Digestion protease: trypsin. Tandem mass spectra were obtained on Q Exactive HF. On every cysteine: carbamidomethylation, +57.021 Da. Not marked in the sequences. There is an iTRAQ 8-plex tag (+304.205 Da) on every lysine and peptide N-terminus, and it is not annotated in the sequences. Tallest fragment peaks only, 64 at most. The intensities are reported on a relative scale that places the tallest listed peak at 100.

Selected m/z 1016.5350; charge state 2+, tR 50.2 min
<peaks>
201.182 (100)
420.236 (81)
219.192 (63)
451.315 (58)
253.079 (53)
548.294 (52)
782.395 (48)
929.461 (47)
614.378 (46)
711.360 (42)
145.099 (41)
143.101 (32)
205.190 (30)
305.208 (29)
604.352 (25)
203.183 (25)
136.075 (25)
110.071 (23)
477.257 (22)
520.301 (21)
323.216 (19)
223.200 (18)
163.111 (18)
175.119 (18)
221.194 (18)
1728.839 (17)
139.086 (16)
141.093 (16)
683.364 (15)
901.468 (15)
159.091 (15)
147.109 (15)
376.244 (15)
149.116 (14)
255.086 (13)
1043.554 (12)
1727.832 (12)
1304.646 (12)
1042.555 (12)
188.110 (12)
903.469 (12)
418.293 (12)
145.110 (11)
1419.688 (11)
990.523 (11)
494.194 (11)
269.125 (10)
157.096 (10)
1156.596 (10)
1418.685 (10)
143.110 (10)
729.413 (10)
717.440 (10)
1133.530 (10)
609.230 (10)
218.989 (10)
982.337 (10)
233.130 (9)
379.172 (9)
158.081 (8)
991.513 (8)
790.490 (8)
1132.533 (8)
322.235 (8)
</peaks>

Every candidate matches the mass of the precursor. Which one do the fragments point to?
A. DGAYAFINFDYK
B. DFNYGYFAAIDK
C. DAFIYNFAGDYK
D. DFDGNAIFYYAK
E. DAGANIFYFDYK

A, i.e. DGAYAFINFDYK. The counts of b and y ions that match are 13 for A, 2 for B, 5 for C, 2 for D and 7 for E.

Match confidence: 99%
Peak identities: 451.315 -> y1, 614.378 -> y2, 729.413 -> y3, 990.523 -> y5, 420.236 -> b1, 477.257 -> b2, 548.294 -> b3, 711.360 -> b4, 782.395 -> b5, 929.461 -> b6, 1042.555 -> b7, 1156.596 -> b8, 1418.685 -> b10, 520.301 -> a3, 683.364 -> a4, 901.468 -> a6, 136.075 -> imm(Y), 1043.554 -> b7 M+1, 1419.688 -> b10 M+1